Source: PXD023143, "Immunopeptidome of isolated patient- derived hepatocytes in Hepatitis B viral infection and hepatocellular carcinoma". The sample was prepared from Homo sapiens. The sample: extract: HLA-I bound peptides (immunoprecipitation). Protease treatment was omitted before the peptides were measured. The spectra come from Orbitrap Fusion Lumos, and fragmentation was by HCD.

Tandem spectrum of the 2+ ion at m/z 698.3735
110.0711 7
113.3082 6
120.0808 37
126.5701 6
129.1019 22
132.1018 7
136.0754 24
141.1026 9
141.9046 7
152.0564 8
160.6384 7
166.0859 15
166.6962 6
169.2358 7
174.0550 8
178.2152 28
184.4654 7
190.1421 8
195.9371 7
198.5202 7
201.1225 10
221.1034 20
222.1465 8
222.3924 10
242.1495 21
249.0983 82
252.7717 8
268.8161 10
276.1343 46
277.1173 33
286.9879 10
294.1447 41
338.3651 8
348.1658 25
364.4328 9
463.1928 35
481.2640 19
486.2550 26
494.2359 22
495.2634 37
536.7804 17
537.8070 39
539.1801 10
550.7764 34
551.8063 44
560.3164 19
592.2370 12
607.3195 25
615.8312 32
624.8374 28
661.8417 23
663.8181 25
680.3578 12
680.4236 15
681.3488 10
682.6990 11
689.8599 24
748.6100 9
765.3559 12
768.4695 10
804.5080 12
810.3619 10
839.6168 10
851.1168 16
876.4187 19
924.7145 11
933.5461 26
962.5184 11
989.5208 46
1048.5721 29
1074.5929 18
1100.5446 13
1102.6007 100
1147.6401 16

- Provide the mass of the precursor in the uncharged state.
  The expression (m/z − 1.00728) × 2 evaluates to 1394.732 Da.

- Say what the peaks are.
  y(1) 166.0859, y(2) 294.1447, y(6) 804.5080, y(7) 933.5461, y(8) 1048.5721, y(9) 1147.6401, b(2) 249.0983, b(3) 348.1658, b(4) 463.1928, b(5) 592.2370, b(7) 876.4187, b(8) 989.5208, b(8)^2 495.2634, b(9) 1102.6007, b(9)^2 551.8063, b(10)^2 615.8312, y(2)-H2O 276.1343, y(2)-NH3 277.1173, b(8)-H2O^2 486.2550, b(10)-NH3^2 607.3195, a(2) 221.1034, p-NH3^2 689.8599, internal IQ 242.1495, imm(H) 110.0711, imm(F) 120.0808

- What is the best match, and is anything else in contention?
  [Gln->pyro-Glu]-QHVDERKLIQF [almost certain]

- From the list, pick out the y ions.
  y1, y2, y6, y7, y8 and y9.